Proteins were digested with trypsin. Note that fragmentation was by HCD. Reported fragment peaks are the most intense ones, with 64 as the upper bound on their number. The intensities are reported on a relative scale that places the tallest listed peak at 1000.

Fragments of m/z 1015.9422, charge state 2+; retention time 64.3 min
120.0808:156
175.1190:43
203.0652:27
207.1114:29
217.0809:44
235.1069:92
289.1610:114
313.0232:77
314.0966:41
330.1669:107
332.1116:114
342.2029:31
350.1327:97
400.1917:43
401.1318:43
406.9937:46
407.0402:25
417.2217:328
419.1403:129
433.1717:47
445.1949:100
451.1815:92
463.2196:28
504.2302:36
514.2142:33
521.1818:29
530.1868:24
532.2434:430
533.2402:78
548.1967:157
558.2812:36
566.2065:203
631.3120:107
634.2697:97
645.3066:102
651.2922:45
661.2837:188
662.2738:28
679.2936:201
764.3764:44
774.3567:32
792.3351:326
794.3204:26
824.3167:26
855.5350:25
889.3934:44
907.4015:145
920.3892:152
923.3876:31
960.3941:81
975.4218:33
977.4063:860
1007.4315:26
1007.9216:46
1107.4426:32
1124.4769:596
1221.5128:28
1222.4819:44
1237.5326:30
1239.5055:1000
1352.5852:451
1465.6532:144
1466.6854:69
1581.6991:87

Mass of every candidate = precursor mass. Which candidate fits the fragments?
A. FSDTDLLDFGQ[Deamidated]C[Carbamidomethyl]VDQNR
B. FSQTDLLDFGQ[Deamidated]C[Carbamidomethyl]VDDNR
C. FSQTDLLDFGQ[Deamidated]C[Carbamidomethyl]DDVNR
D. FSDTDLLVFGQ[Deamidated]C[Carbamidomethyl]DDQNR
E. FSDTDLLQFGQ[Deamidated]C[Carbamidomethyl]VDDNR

It's A: FSDTDLLDFGQ[Deamidated]C[Carbamidomethyl]VDQNR. The number of matched b and y ions is 17 for A, 3 for B, 3 for C, 12 for D and 10 for E.

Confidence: firm
Peak assignments: y1 175.1190 | y2 289.1610 | y3 417.2217 | y4 532.2434 | y5 631.3120 | y7 920.3892 | y8 977.4063 | y9 1124.4769 | y10 1239.5055 | y11 1352.5852 | y12 1465.6532 | b2 235.1069 | b3 350.1327 | b4 451.1815 | b5 566.2065 | b6 679.2936 | b8 907.4015 | y3-NH3 400.1917 | y8-NH3 960.3941 | y9-NH3 1107.4426 | y10-NH3 1222.4819 | b4-H2O 433.1717 | b5-H2O 548.1967 | b6-H2O 661.2837 | b7-H2O 774.3567 | b8-H2O 889.3934 | a2 207.1114 | a6 651.2922 | precursor-NH3++ 1007.4315 | int. SD 203.0652 | int. DT 217.0809 | int. TDL 330.1669 | int. DLL 342.2029 | int. SDTD 419.1403 | int. DTDL 445.1949 | Imm-F 120.0808